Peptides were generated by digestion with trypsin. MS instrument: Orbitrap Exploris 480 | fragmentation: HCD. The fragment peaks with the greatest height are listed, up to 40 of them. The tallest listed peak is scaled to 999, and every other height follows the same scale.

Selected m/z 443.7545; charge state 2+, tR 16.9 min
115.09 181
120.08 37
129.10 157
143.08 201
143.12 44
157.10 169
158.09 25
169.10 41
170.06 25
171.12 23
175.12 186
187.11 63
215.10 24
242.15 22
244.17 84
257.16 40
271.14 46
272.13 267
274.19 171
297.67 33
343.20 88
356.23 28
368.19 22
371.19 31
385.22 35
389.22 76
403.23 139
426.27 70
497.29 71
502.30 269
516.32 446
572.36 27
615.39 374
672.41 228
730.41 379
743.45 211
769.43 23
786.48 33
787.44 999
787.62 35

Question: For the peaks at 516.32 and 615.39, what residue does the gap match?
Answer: gap=99.07; residue=valine (V); residue mass=99.07

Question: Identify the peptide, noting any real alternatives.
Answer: VGDVIEVR
Reliability: confident, 99%

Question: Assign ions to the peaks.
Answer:
y(1) 175.12
y(2) 274.19
y(3) 403.23
y(4) 516.32
y(5) 615.39
y(6) 730.41
y(7) 787.44
b(2) 157.10
b(3) 272.13
b(4) 371.19
y(1)-NH3 158.09
y(2)-NH3 257.16
y(3)-H2O 385.22
y(7)-H2O 769.43
a(2) 129.10
a(4) 343.20
internal DV-CO 187.11
internal DV 215.10

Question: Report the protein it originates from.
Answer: Small ribosomal subunit protein uS4 (rpsD, A0A4P6HSP9, Solidesulfovibrio carbinolicus), residues 141 to 148.

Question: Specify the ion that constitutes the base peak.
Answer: m/z 787.44 is labelled y(7), which refers to the last 7 residues (GDVIEVR), charge 1+.

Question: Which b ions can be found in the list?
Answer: b2, b3 and b4.

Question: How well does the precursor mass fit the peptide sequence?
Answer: A theoretical m/z of 443.7533 puts the error at +2.8 ppm.